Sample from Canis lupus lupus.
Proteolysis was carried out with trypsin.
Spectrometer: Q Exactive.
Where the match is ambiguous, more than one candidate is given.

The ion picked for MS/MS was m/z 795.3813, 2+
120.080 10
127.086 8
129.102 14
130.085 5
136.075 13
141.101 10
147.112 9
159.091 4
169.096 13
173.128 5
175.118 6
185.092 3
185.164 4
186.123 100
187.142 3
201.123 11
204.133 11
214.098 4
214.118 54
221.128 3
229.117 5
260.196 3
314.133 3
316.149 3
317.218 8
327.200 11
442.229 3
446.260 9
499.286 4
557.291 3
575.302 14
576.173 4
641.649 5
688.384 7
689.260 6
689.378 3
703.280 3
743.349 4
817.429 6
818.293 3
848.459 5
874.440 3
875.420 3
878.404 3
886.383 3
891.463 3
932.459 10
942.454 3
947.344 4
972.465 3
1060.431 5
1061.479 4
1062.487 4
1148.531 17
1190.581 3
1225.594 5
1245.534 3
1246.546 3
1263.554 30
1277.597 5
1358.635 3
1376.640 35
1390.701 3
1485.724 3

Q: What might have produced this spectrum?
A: NVLDSEDEIEELGK (very high, 99%)

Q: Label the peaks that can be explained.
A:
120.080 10 ?
127.086 8 ?
129.102 14 y1-H2O+
130.085 5 y1-NH3+
136.075 13 ?
141.101 10 ?
147.112 9 y1+
159.091 4 ?
169.096 13 ?
173.128 5 ?
175.118 6 ?
185.092 3 ?
185.164 4 ?
186.123 100 a2+
187.142 3 ?
201.123 11 internal LD-CO
204.133 11 y2+
214.098 4 ?
214.118 54 b2+
221.128 3 ?
229.117 5 internal LD
260.196 3 ?
314.133 3 ?
316.149 3 internal LDS
317.218 8 y3+
327.200 11 b3+
442.229 3 b4+
446.260 9 y4+
499.286 4 ?
557.291 3 y5-H2O+
575.302 14 y5+
576.173 4 ?
641.649 5 ?
688.384 7 y6+
689.260 6 ?
689.378 3 ?
703.280 3 ?
743.349 4 ?
817.429 6 y7+
818.293 3 ?
848.459 5 ?
874.440 3 ?
875.420 3 ?
878.404 3 ?
886.383 3 ?
891.463 3 ?
932.459 10 y8+
942.454 3 ?
947.344 4 ?
972.465 3 ?
1060.431 5 ?
1061.479 4 ?
1062.487 4 ?
1148.531 17 y10+
1190.581 3 ?
1225.594 5 ?
1245.534 3 y11-H2O+
1246.546 3 y11-H2O+ isotope
1263.554 30 y11+
1277.597 5 ?
1358.635 3 y12-H2O+
1376.640 35 y12+
1390.701 3 ?
1485.724 3 ?

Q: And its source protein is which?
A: Chitinase domain-containing protein 1 (CHID1, A0A8P0NBQ5), residues 551 to 564; the same sequence is also encoded elsewhere (other genes: 1).

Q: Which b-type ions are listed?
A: b2, b3 and b4.